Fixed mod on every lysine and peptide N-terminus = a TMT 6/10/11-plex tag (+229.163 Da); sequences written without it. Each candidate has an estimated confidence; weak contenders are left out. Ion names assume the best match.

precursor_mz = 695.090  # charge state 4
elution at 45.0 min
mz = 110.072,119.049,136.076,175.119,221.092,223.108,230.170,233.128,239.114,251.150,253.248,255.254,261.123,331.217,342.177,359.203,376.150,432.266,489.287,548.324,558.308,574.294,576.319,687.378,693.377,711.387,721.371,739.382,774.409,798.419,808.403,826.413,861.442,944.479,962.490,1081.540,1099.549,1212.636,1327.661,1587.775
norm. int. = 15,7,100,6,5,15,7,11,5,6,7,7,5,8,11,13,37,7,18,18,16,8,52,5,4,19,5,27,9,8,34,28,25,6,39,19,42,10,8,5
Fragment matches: 175.119 = y1 +R; 359.203 = y3 +PS; 574.294 = y5 +SQ; 687.378 = y6 +L; 774.409 = y7 +S; 861.442 = y8 +S; 962.490 = y9 +T; 1099.549 = y10 +H; 1212.636 = y11 +I; 1327.661 = y12 +D; 1587.775 = y14 +PY; 331.217 = b1 +T; 432.266 = b2 +T; 489.287 = b3 +G; 576.319 = b4 +S; 739.382 = b5 +Y; 826.413 = b6 +S; 342.177 = y3-NH3; 944.479 = y9-H2O; 1081.540 = y10-H2O; 558.308 = b4-H2O; 721.371 = b5-H2O; 808.403 = b6-H2O; 548.324 = a4; 711.387 = a5; 798.419 = a6; 221.092 = int YG; 233.128 = int PY-CO; 239.114 = int HT; 251.150 = int IH; 261.123 = int PY; 376.150 = int PYD; 110.072 = H immonium; 136.076 = Y immonium; 230.170 = intact tag
Suggested sequence: TTGSYSYGGSPYDIHTSSLSQPSR (confidence 0.99)
Chemical formula: C117[13C]4H182N31[15N]O43 | Calculated mass: 2776.3143 Da | Intensity explained: 94% | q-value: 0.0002 | Taxon: Pisum sativum | Neutral mass: 2776.331 Da | Stretches of unproven order: Y7-S10, P11-Y12, S20-Q21, P22-S23

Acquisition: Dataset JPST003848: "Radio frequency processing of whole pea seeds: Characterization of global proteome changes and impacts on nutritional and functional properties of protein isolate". Species sampled: Lathyrus oleraceus subsp. oleraceus. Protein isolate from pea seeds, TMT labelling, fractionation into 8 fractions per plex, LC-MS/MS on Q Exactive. Enzyme used for proteolysis: trypsin. The peptides were measured on Q Exactive.